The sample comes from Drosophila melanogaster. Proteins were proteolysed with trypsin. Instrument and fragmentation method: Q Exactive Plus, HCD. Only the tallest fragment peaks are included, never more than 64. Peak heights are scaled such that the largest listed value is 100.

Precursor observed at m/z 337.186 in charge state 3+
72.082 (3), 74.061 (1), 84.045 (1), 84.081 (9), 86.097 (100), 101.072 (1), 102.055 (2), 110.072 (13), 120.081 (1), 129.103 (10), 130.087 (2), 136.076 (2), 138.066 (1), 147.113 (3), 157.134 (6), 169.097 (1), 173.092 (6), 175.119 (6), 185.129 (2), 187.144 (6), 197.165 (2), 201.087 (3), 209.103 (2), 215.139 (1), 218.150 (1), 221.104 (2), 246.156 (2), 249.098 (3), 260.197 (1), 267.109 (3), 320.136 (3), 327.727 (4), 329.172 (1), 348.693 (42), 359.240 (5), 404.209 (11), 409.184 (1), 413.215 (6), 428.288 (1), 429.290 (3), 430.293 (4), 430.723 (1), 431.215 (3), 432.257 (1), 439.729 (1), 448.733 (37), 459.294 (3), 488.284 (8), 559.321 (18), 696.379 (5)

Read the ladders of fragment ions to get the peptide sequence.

A neutral mass of 1008.536 Da follows from the precursor at m/z 337.186 with charge 3+.

y series, read from the C-terminus, beginning at water plus a proton (19.018):
y1 175.119: +156.101 = R
y2 246.156: +71.037 = A
y3 359.240: +113.084 = L/I
y4 488.284: +129.044 = E
y5 559.321: +71.037 = A
y6 696.379: +137.058 = H
How far from the last y ion to MH+? 313.16 = residues left unassigned

Result: [313.16]HAELAR, incomplete where a mass is shown. Leu and Ile weigh the same, so both are written L.

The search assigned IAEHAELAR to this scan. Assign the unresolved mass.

IAE accounts for the 313.16 gap (calc. 313.164).
Calculated mass 1008.535 Da; observed 1008.536 Da.

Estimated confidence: 0.99
Assignments:
mz,ion
175.119,y1
246.156,y2
359.240,y3
488.284,y4
559.321,y5
696.379,y6
348.693,y6(2+)
413.215,y7(2+)
448.733,y8(2+)
185.129,b2
404.209,y7-18(2+)
439.729,y8-18(2+)
157.134,a2
173.092,internal AE-28
201.087,internal AE
209.103,internal HA
249.098,internal EH-18
267.109,internal EH
409.184,internal AEHA
84.045,imm(E-18)
86.097,imm(L/I)
102.055,imm(E)
110.072,imm(H)